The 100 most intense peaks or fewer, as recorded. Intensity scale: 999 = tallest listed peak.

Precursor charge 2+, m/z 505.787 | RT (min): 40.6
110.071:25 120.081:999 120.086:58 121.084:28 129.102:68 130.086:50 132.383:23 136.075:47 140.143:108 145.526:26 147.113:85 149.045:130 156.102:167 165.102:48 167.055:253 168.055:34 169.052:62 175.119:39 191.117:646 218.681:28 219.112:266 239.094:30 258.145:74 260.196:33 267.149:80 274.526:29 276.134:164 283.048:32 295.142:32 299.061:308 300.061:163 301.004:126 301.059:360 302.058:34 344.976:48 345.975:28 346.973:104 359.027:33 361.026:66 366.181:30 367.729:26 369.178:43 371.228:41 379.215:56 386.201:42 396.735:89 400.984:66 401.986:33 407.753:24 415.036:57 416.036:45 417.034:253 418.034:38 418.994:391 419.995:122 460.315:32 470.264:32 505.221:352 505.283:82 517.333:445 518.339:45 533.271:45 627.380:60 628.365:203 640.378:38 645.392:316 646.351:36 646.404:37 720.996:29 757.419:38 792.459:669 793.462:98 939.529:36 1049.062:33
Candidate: AFFQGK[+72.0211]IK
Confidence: 0.90
PTMs: lactylation on K6
Molecular formula: C49H75N11O12
Calculated monoisotopic mass: 1009.5597 Da
Bonds covered: 7 of 7
Annotation: 120.081: imm(F), 121.084: imm(F) isotope, 129.102: y1-H2O, 130.086: y1-NH3, 147.113: y1, 191.117: a2, 219.112: b2, 258.145: GK[+72.0211] internal, 260.196: y2, 267.149: FF-CO internal, 276.134: FQ internal, 295.142: FF internal, 366.181: b3, 371.228: GK[+72.0211]I internal, 386.201: QGK[+72.0211] internal, 396.735: y6++, 460.315: y3, 470.264: y7++, 517.333: y4, 518.339: y4 isotope, 533.271: FQGK[+72.0211] internal, 628.365: y5-NH3, 645.392: y5, 792.459: y6, 793.462: y6 isotope, 939.529: y7

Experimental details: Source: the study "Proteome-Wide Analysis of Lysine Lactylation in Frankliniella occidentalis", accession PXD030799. Source organism: Frankliniella sp. BIOUG14947-G11. Survey of lysine lactylation across the proteome of the western flower thrips, a vector of plant viruses. Whole thrips proteins were digested and lactylated peptides were enriched with an anti-lactyllysine antibody; there are no experimental groups. Protein digestion was performed with trypsin. Tandem mass spectra were obtained on Q Exactive HF by means of HCD fragmentation.